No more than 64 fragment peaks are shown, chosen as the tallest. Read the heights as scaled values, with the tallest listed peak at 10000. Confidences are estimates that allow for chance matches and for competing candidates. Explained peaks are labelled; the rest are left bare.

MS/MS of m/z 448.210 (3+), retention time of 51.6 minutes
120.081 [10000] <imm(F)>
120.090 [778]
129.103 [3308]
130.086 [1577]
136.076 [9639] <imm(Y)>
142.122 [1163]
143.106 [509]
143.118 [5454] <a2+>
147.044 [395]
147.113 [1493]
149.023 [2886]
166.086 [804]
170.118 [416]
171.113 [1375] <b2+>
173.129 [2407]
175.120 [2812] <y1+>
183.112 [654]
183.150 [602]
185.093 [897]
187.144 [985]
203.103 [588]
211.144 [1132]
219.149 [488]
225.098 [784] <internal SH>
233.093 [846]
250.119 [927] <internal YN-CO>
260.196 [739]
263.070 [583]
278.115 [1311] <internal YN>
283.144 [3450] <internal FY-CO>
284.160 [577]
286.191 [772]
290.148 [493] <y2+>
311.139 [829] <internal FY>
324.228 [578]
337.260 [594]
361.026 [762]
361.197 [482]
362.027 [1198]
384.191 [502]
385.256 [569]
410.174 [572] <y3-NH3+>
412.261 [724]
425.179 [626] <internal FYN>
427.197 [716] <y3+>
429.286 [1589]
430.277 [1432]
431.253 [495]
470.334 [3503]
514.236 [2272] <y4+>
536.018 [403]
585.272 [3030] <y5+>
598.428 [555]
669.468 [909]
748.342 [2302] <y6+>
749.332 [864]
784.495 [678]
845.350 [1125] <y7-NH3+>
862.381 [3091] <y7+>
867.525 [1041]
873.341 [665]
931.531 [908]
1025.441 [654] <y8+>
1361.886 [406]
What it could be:
  AVFYNYASHDR (99%)
Modified residues: none
Molecular formula: C61H83N17O18
Theoretical neutral mass: 1341.6102 Da
Intensity explained: 54%
Bond coverage: 9 of 10
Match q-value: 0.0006
Precursor neutral mass: 1341.608 Da
Residues the ladder does not order: A1-V2

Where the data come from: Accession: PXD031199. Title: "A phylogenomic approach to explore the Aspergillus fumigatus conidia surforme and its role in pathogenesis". Sample details: material: conidial surface peptides (trypsin shaving); medium: potato dextrose agar. Digestion was done with trypsin. The instrument was Q Exactive HF.